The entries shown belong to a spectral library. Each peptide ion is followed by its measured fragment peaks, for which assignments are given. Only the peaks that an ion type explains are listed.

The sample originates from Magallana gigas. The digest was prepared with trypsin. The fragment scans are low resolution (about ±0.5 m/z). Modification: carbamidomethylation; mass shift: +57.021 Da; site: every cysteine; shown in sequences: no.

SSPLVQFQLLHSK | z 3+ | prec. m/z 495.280
175.08: 42 "b2"
437.53: 732 "y11+++"
489.32: 151 "p-H2O+++"
607.25: 75 "y10++"
655.60: 999 "y11++"
Assignment confidence: 99%

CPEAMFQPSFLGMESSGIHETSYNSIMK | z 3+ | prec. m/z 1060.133
458.16: 61 "b4"
589.21: 39 "b5"
736.26: 79 "b6"
864.26: 153 "b7"
865.28: 87 "b7 isotope"
936.20: 123 "y17++"
1007.07: 86 "y27+++"
1048.50: 82 "b9"
1049.42: 60 "b9 isotope"
1072.37: 50 "y9"
1158.27: 999 "y21++"
1167.54: 83 "a10"
1212.59: 52 "b22++"
1222.32: 119 "y22++"
1296.07: 756 "y23++"
1304.68: 123 "y11-H2O"
1361.45: 254 "y24++"
1461.25: 49 "y26++"
Assignment confidence: 99%

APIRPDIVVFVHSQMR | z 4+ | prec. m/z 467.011
382.46: 63 "b7++"
432.04: 125 "b8++"
452.92: 122 "y7++"
502.45: 251 "y8++"
521.27: 44 "y4"
551.91: 95 "y9++"
566.49: 999 "y14+++"
598.89: 550 "y15+++"
763.42: 47 "b7"
Assignment confidence: 99%

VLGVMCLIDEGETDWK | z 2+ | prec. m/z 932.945
333.24: 160 "y2"
341.31: 69 "a4"
448.27: 80 "y3"
500.30: 78 "b5"
549.28: 143 "y4"
632.31: 109 "a6"
660.23: 107 "b6"
674.34: 121 "y11-H2O++"
678.34: 102 "y5"
735.35: 425 "y6"
736.40: 109 "y6 isotope"
773.43: 327 "b7"
774.52: 78 "b7 isotope"
827.00: 144 "y14++"
846.35: 115 "y7-H2O"
858.47: 89 "a8"
864.37: 333 "y7"
865.34: 77 "y7 isotope"
883.66: 104 "y15++"
886.47: 483 "b8"
887.50: 222 "b8 isotope"
961.46: 80 "y8-H2O"
979.38: 999 "y8"
980.35: 372 "y8 isotope"
1001.45: 163 "b9"
1002.46: 85 "b9 isotope"
1074.43: 71 "y9-H2O"
1092.46: 676 "y9"
1093.43: 312 "y9 isotope"
1130.52: 183 "b10"
1131.47: 82 "b10 isotope"
1205.47: 362 "y10"
1206.54: 172 "y10 isotope"
1316.48: 108 "b12"
1317.55: 74 "b12 isotope"
1348.59: 80 "y11-NH3"
1365.52: 459 "y11"
1366.49: 213 "y11 isotope"
1496.60: 521 "y12"
1497.65: 304 "y12 isotope"
1532.70: 139 "b14"
1533.62: 80 "b14 isotope"
1652.71: 99 "y14"
1718.76: 71 "b15"
Assignment confidence: 99%